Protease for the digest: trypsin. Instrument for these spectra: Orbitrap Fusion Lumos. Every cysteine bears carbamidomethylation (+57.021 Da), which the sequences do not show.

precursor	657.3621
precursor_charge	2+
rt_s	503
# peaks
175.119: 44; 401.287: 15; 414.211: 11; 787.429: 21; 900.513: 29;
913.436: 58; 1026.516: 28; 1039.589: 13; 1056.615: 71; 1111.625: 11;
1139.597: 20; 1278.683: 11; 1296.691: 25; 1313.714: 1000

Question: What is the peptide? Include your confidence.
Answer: AADRLEQELLR 0.99

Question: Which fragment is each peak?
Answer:
175.119,y1+
401.287,y3+
787.429,y6+
900.513,y7+
1056.615,y8+
414.211,b4+
913.436,b8+
1026.516,b9+
1139.597,b10+
1039.589,y8-NH3+
1313.714,prec+

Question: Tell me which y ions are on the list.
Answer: y1, y3, y6, y7 and y8.

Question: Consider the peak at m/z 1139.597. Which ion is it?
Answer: m/z 1139.597 is identified as b10+, representing the first 10 residues (AADRLEQELL), charge 1+.